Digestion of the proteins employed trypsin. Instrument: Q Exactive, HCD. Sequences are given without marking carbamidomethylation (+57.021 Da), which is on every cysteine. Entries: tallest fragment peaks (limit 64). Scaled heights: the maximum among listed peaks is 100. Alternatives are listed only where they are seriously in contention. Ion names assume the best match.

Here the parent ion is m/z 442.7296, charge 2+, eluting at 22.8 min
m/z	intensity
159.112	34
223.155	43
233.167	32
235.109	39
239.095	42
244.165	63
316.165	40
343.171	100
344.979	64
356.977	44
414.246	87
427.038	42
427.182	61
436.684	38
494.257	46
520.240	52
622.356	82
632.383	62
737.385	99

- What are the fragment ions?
  494.257 -> y4 | 622.356 -> y5 | 737.385 -> y6 | 520.240 -> b4 | 235.109 -> a2

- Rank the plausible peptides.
  - FDKEFAK: 99%

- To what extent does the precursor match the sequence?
  The calculated value is m/z 442.7293, and the resulting error is +0.8 ppm.

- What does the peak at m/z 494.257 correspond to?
  You are looking at y4 at m/z 494.257, which corresponds to the last 4 residues (EFAK), charge 1+.